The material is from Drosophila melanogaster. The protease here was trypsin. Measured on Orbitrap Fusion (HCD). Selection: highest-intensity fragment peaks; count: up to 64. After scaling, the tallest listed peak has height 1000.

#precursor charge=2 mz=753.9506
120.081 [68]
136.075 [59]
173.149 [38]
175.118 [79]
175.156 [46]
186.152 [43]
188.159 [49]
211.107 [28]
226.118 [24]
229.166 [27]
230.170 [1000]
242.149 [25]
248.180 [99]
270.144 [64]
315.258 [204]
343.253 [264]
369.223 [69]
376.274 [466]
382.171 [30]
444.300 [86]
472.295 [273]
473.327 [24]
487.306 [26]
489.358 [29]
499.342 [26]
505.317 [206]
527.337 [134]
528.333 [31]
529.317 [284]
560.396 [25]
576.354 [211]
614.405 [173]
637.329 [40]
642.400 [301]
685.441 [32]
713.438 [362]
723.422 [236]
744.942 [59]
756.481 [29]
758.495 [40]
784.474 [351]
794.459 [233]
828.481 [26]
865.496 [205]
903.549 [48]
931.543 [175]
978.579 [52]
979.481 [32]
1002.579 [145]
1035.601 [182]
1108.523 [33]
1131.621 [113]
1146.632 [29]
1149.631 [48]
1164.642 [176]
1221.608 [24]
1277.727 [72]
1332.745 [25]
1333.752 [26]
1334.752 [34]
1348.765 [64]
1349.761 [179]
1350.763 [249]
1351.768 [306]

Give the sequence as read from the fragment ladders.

From precursor m/z 753.9506 and charge 2+, the neutral mass comes to 1505.887 Da.

Take water plus a proton (19.018) as the start and read the y series from the C-terminus:
y1 376.274: +357.256 = K(+229.16)
y2 505.317: +129.043 = E
y3 576.354: +71.037 = A
y4 723.422: +147.068 = F
y5 794.459: +71.037 = A
y6 865.496: +71.037 = A
y7 978.579: +113.083 = L/I
y8 1035.601: +57.022 = G
y9 1164.642: +129.041 = E
Subtracting the last y ion from MH+: 342.25 = L/I with the terminal +229.16

b fragments, read from the N-terminus, starting with one proton (1.007):
b1 343.253: +342.246 = L/I with the terminal +229.16
b2 472.295: +129.042 = E
b3 529.317: +57.022 = G
b4 642.400: +113.083 = L/I
b5 713.438: +71.038 = A
b6 784.474: +71.036 = A
b7 931.543: +147.069 = F
b8 1002.579: +71.036 = A
b9 1131.621: +129.042 = E
End of the b ladder to MH+ - H2O: 357.26 = K(+229.16)

Answer: the peptide is (+229.16)-LEGLAAFAEK(+229.16), with calculated mass 1505.886 Da. The masses do not tell L from I, so that choice is not read from the ladders.

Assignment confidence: high
Peak assignments:
120.081  imm F
230.170  cleaved tag
242.149  int GLA
315.258  a1
343.253  b1
376.274  y1
444.300  a2
472.295  b2
487.306  y2-18
505.317  y2
529.317  b3
576.354  y3
614.405  a4
642.400  b4
685.441  a5
713.438  b5
723.422  y4
744.942  prec-18^2
756.481  a6
784.474  b6
794.459  y5
865.496  y6
903.549  a7
931.543  b7
978.579  y7
1002.579  b8
1035.601  y8
1131.621  b9
1146.632  y9-18
1164.642  y9